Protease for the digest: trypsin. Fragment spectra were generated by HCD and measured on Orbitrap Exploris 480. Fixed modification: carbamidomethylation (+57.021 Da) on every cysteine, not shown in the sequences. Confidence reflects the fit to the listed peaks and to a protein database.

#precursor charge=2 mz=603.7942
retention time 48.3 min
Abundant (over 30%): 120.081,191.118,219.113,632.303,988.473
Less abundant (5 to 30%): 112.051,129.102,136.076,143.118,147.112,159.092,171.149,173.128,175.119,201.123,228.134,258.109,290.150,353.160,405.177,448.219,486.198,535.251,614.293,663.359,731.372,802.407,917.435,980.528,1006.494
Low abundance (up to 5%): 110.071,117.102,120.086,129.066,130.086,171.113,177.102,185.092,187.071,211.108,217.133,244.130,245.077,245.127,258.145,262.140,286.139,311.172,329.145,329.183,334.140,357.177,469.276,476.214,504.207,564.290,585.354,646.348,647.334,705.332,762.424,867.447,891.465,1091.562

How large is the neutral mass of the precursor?
M = (m/z − 1.00728) × 2 = 1205.574 Da.

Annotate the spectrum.
y1 +K 147.112
y2 +D 262.140
y3 +W 448.219
y4 +S 535.251
y5 +P 632.303
y6 +V 731.372
y7 +A 802.407
y8 +D 917.435
y9 +A 988.473
b2 +AF 219.113
b3 +A 290.150
b4 +D 405.177
b5 +A 476.214
y1-H2O 129.102
y1-NH3 130.086
y2-H2O 244.130
y5-H2O 614.293
a2 191.118
int(AV-CO) 143.118
int(AV) 171.113
int(PS) 185.092
int(AD) 187.071
int(ADA) 258.109
int(DAV) 286.139
int(FAD) 334.140
int(ADAV) 357.177
int(PSWD) 486.198
imm F 120.081
imm W 159.092

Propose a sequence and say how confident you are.
- AFADAVPSWDK, probability 99%

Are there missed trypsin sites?
Count: 0.

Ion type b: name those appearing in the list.
b2, b3, b4 and b5.